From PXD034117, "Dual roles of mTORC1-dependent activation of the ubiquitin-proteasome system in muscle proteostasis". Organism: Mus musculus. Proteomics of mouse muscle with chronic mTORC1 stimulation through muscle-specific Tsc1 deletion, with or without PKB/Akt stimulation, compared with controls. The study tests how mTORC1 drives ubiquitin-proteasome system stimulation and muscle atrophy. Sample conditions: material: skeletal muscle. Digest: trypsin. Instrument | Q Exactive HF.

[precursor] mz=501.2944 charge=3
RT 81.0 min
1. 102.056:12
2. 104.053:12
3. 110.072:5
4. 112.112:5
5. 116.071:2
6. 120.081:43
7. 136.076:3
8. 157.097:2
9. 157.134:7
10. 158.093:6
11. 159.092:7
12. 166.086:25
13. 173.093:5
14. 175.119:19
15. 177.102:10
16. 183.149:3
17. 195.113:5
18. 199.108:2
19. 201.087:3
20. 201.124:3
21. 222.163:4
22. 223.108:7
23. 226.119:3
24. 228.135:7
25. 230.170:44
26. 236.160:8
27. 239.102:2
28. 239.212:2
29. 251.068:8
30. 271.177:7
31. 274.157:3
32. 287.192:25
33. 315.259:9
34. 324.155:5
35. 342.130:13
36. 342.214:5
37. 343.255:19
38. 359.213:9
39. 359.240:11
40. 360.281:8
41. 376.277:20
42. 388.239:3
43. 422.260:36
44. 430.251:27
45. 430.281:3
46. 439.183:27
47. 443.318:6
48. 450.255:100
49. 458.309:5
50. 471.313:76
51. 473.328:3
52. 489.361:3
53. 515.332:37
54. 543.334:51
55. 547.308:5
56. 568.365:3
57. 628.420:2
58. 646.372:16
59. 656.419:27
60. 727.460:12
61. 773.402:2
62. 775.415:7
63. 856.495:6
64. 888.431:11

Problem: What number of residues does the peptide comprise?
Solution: 12 residues long.

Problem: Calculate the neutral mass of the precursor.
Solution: Neutral mass = 3 × (m/z − 1.00728) = 1500.861 Da.

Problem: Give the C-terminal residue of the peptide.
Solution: That is arginine (R).

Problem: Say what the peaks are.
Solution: y1 175.12, y3 359.24, y4 458.31, y5 515.33, y6 646.37, y7 775.42, b1 359.21, b2 430.25, b3 543.33, b4 656.42, b5 727.46, b6 856.50, y1-NH3 158.09, y2-NH3 271.18, y3-NH3 342.21, a4 628.42, internal GVA 228.14, imm. E 102.06, imm. M 104.05, tag ion 230.17

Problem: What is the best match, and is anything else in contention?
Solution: (tmt)-EALLAEMGVAIR
Confidence: 0.99